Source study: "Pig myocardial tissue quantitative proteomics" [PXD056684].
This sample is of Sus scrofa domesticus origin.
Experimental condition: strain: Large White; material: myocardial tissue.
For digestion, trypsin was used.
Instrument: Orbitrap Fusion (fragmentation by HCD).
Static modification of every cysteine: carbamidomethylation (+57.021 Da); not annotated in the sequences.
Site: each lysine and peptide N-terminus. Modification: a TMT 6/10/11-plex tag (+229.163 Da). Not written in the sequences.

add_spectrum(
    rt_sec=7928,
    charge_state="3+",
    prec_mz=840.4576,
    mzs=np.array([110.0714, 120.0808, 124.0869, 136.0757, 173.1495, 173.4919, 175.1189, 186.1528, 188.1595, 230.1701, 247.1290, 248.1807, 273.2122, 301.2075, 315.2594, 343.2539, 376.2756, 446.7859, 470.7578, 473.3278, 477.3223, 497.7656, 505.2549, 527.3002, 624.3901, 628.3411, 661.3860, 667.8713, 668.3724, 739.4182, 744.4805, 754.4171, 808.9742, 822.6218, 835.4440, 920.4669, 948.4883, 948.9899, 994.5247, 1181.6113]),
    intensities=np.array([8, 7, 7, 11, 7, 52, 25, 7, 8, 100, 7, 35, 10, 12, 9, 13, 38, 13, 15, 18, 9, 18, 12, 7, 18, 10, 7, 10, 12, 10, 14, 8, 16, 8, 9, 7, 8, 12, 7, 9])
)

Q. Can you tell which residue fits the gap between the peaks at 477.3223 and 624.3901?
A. Gap: 147.0678 | Match: phenylalanine (F) | Residue mass: 147.0684

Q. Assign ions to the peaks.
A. [(120.0808, "Imm-F"), (230.1701, "intact tag"), (273.2122, "a1"), (301.2075, "b1"), (376.2756, "y1"), (446.7859, "b4++"), (477.3223, "y2"), (497.7656, "y6-H2O++"), (624.3901, "y3"), (661.3860, "b8++"), (739.4182, "y4"), (754.4171, "b10++"), (948.4883, "b13++"), (948.9899, "b13++ iso1"), (994.5247, "y6-H2O")]

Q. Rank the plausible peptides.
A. AFSKPGFQGECIDFTK, 99%

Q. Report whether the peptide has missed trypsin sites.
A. The peptide contains none.

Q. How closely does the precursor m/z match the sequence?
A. Since the calculated m/z is 840.4572, the error works out to +0.4 ppm.